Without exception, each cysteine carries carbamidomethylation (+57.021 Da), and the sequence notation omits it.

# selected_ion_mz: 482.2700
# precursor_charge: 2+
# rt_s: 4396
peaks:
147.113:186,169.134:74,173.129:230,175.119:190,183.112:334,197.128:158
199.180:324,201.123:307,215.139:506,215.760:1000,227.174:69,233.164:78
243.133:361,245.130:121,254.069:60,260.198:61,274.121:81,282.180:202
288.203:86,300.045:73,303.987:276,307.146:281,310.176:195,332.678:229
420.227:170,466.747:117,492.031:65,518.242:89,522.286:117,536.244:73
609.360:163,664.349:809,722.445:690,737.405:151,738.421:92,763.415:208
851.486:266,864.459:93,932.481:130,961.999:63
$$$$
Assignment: VTVPFLCK
Chance of being right: 0.99
Other possibilities: n/a
Mods: only the fixed ones; Formula: C45H74N10O11S; Error: -0.5 ppm; Intensity explained: 36%; Bonds covered: 6 of 7; Protein: E3 SUMO-protein ligase RanBP2 (RANBP2, P48820); Location: 651-658; Protein's organism: Bos taurus
Peak annotations:
- 147.113: y1
- 173.129: a2
- 183.112: b2-H2O
- 201.123: b2
- 282.180: b3-H2O
- 307.146: y2
- 332.678: y5++
- 420.227: y3
- 518.242: PFLC internal
- 664.349: y5
- 763.415: y6
- 864.459: y7

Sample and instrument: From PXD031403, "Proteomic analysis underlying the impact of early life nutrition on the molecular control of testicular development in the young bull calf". Sample from Bos taurus. Protein digestion was performed with trypsin. MS/MS on Q Exactive, fragmentation by HCD.